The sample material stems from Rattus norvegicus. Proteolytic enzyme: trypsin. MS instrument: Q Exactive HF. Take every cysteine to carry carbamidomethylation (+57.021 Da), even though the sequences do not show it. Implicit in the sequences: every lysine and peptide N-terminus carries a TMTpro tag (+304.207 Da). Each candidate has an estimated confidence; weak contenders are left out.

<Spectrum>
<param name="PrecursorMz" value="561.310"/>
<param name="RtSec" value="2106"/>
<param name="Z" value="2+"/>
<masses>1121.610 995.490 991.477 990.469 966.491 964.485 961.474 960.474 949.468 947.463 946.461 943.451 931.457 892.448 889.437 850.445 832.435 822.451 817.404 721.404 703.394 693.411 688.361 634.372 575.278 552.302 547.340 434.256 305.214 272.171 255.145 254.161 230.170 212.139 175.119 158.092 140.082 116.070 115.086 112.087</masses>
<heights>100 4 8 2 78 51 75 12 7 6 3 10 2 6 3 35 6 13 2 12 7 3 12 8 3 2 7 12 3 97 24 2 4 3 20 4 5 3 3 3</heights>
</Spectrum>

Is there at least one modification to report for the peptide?
No reportable modification.

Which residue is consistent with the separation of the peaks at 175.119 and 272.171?
The distance between the peaks is 97.052, which fits the residue mass of proline (P), 97.053.

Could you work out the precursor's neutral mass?
Applying (m/z − 1.00728) × 2 yields 1120.605 Da.

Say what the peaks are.
mz,ion
175.119,y(1)
272.171,y(2)
575.278,y(5)
688.361,y(6)
434.256,b(1)
547.340,b(2)
634.372,b(3)
721.404,b(4)
850.445,b(5)
158.092,y(1)-NH3
254.161,y(2)-H2O
255.145,y(2)-NH3
703.394,b(4)-H2O
832.435,b(5)-H2O
693.411,a(4)
822.451,a(5)
552.302,precursor-H2O++
1121.610,precursor
112.087,imm R-NH3
305.214,intact tag

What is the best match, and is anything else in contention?
#1 ELSSEPR, 0.99